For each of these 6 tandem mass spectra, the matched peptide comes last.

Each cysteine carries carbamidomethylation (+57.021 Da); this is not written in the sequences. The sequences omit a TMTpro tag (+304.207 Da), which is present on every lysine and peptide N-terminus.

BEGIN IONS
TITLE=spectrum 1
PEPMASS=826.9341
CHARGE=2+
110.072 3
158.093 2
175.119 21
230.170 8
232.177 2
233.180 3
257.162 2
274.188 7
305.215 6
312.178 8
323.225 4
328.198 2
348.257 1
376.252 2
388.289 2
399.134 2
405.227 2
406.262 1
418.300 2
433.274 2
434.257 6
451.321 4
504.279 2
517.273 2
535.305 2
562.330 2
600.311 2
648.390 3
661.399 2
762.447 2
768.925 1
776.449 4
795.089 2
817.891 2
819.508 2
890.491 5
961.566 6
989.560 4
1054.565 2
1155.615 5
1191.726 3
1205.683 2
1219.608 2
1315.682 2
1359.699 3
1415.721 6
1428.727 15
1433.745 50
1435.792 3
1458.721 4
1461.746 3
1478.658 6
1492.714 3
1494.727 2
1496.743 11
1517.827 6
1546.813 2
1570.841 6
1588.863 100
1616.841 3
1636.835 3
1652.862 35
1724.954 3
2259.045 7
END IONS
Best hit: ETLQNVM(ox)NEVR
Confidence: 99%
PTMs: oxidation on M7 | From protein: A-kinase anchor protein 12 isoform X1 (AKAP12, A0A9F3QTQ0) | Position in protein: 1689-1699 | Species: Python bivittatus
Peak identities:
m/z 158.09: y1-NH3
m/z 175.12: y1
m/z 257.16: y2-NH3
m/z 274.19: y2
m/z 305.22: intact tag
m/z 406.26: a1
m/z 434.26: b1
m/z 517.27: y4
m/z 535.31: b2
m/z 600.31: y5-CH4SO
m/z 648.39: b3
m/z 776.45: b4
m/z 890.49: b5
m/z 961.57: a6
m/z 989.56: b6
m/z 1054.57: y9-CH4SO
m/z 1155.62: y10-CH4SO
m/z 1219.61: y10
m/z 1315.68: b9-CH4SO
m/z 1652.86: prec

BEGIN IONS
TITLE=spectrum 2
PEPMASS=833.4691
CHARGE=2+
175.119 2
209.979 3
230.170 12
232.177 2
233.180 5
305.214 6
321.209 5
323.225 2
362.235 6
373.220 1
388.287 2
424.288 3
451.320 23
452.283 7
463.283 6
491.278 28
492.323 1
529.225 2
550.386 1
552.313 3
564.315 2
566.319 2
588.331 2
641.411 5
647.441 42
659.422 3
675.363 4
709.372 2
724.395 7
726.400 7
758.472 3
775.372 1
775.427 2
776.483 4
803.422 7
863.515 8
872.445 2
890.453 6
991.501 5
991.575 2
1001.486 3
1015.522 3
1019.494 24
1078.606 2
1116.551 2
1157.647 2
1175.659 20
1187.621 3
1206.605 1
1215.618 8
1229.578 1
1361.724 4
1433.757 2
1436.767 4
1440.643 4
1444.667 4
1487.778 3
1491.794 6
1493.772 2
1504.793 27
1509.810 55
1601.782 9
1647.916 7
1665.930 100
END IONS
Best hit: GEPSQSEPVK
Confidence: 99%
PTMs: only the fixed ones | From protein: Titin (TTN, A0A9F5I8Y1) | Position in protein: 19849-19858 | Species: Python bivittatus
Peak identities:
m/z 305.21: intact tag
m/z 362.24: b1
m/z 451.32: y1
m/z 463.28: a2
m/z 491.28: b2
m/z 529.23: PSQSE internal
m/z 550.39: y2
m/z 588.33: b3
m/z 647.44: y3
m/z 675.36: b4
m/z 758.47: y4-H2O
m/z 775.43: a5
m/z 776.48: y4
m/z 803.42: b5
m/z 863.52: y5
m/z 872.45: b6-H2O
m/z 890.45: b6
m/z 991.50: a7
m/z 991.58: y6
m/z 1001.49: b7-H2O
m/z 1019.49: b7
m/z 1078.61: y7
m/z 1116.55: b8
m/z 1157.65: y8-H2O
m/z 1175.66: y8
m/z 1187.62: a9
m/z 1215.62: b9
m/z 1665.93: prec

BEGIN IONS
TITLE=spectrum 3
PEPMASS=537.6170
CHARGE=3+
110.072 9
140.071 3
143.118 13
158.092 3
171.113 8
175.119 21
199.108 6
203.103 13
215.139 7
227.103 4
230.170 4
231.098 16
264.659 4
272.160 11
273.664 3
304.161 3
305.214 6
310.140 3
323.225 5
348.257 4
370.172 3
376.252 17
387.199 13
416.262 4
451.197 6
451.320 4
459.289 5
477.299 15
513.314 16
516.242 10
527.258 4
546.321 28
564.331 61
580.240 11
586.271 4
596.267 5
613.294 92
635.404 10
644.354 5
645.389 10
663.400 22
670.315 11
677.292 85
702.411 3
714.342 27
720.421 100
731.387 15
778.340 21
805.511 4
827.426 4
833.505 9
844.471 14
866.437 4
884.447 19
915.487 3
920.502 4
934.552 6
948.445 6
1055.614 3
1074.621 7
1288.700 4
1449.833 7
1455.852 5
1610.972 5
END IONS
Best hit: ATSVGITPEM(ox)ER
Confidence: 99%
PTMs: oxidation on M10 | From protein: Nebulette isoform X1 (NEBL, A0A9F2NVJ8) | Position in protein: 699-710 | Species: Python bivittatus
Peak identities:
m/z 143.12: GI-CO internal
m/z 158.09: y1-NH3
m/z 171.11: GI internal
m/z 175.12: y1
m/z 199.11: TP internal
m/z 215.14: IT internal
m/z 227.10: PE internal
m/z 272.16: GIT internal
m/z 304.16: y2
m/z 305.21: intact tag
m/z 348.26: a1
m/z 376.25: b1
m/z 387.20: y3-CH4SO
m/z 451.20: y3
m/z 459.29: b2-H2O
m/z 477.30: b2
m/z 516.24: y4-CH4SO
m/z 546.32: b3-H2O
m/z 564.33: b3
m/z 580.24: y4
m/z 613.29: y5-CH4SO
m/z 635.40: a4
m/z 645.39: b4-H2O
m/z 663.40: b4
m/z 677.29: y5
m/z 702.41: b5-H2O
m/z 714.34: y6-CH4SO
m/z 720.42: b5
m/z 778.34: y6
m/z 805.51: a6
m/z 827.43: y7-CH4SO
m/z 833.51: b6
m/z 884.45: y8-CH4SO
m/z 934.55: b7
m/z 948.45: y8

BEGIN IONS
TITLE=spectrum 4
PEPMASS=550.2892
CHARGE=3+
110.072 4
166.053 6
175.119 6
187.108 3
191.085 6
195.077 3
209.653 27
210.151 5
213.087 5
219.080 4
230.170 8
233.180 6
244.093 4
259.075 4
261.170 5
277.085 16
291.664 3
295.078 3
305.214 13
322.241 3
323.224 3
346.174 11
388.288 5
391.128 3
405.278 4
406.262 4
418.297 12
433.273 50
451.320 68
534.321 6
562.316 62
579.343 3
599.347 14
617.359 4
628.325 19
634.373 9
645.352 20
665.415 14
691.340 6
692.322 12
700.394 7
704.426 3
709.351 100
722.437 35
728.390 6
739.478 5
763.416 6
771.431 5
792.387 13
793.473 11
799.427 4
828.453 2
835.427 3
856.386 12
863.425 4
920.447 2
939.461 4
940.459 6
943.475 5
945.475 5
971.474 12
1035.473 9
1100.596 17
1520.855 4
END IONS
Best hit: QEM(ox)M(ox)AGDVK
Confidence: 99%
PTMs: oxidation on M3 and oxidation on M4 | From protein: Xin actin-binding repeat-containing protein 1-like (LOC103065898, A0A9F5MTW9) | Position in protein: 586-594 | Species: Python bivittatus
Peak identities:
m/z 191.09: M(ox)A-CO internal
m/z 219.08: M(ox)A internal
m/z 244.09: AGD internal
m/z 259.08: EM(ox)-H2O internal
m/z 277.09: EM(ox) internal
m/z 295.08: M(ox)M(ox) internal
m/z 305.21: intact tag
m/z 391.13: M(ox)AGD internal
m/z 405.28: a1
m/z 433.27: b1
m/z 451.32: y1
m/z 534.32: a2
m/z 562.32: b2
m/z 645.35: b3-CH4SO
m/z 665.42: y3
m/z 691.34: b3-H2O
m/z 692.32: b3-NH3
m/z 704.43: y4-H2O
m/z 709.35: b3
m/z 722.44: y4
m/z 792.39: b4-CH4SO
m/z 793.47: y5
m/z 856.39: b4
m/z 863.43: b5-CH4SO
m/z 920.45: b6-CH4SO
m/z 1035.47: b7-CH4SO

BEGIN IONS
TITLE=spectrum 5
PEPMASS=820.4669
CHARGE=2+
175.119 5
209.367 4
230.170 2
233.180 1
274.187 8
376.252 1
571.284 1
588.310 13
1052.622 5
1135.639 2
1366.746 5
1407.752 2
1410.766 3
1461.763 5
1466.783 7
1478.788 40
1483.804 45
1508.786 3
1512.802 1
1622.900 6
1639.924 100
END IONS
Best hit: AEKDNAEVR
Confidence: 99%
PTMs: only the fixed ones | From protein: T-complex protein 1 subunit eta (CCT7, A0A9F2R149) | Position in protein: 204-212 | Species: Python bivittatus
Peak identities:
m/z 175.12: y1
m/z 274.19: y2
m/z 376.25: b1
m/z 571.28: y5-NH3
m/z 588.31: y5
m/z 1052.62: b4
m/z 1135.64: y7
m/z 1366.75: b7
m/z 1639.92: prec

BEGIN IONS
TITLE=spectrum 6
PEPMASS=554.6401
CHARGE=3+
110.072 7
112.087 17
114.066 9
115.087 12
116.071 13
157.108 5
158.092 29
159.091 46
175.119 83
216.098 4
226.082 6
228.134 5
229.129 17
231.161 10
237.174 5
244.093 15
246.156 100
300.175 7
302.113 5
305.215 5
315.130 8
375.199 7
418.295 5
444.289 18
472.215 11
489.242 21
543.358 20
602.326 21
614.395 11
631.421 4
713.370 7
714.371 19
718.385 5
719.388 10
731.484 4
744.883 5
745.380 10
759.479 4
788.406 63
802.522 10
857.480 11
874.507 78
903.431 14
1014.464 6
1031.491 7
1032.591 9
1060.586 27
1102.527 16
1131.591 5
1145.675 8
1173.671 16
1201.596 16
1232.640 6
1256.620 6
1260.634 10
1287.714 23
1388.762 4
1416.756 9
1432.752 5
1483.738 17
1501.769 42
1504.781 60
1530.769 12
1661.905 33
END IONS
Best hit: RVAQDWLNEAR
Confidence: 99%
PTMs: only the fixed ones | From protein: MICOS complex subunit MIC60 (IMMT, A0A9F2RAL8) | Position in protein: 723-733 | Species: Python bivittatus
Peak identities:
m/z 112.09: imm(R-NH3)
m/z 157.11: y1-H2O
m/z 158.09: y1-NH3
m/z 159.09: imm(W)
m/z 175.12: y1
m/z 216.10: QD-CO internal
m/z 228.13: LN internal
m/z 229.13: y2-NH3
m/z 231.16: b1^2
m/z 244.09: QD internal
m/z 246.16: y2
m/z 302.11: DW internal
m/z 305.22: intact tag
m/z 315.13: AQD internal
m/z 375.20: y3
m/z 472.22: y4-NH3
m/z 489.24: y4
m/z 543.36: b2-NH3
m/z 602.33: y5
m/z 614.40: b3-NH3
m/z 631.42: b3
m/z 731.48: a4
m/z 759.48: b4
m/z 788.41: y6
m/z 857.48: b5-NH3
m/z 874.51: b5
m/z 903.43: y7
m/z 1014.46: y8-NH3
m/z 1031.49: y8
m/z 1032.59: a6
m/z 1060.59: b6
m/z 1102.53: y9
m/z 1145.68: a7
m/z 1173.67: b7
m/z 1201.60: y10
m/z 1287.71: b8
m/z 1388.76: a9
m/z 1416.76: b9
m/z 1661.91: prec

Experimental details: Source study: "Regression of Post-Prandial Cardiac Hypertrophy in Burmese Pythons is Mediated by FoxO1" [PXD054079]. Origin (species): Python bivittatus. The proteins underwent trypsin digestion. Mass spectrometer: Q Exactive HF-X. These are deconvoluted peaks, so an ion of higher charge, the precursor included, can appear at its 1+ m/z.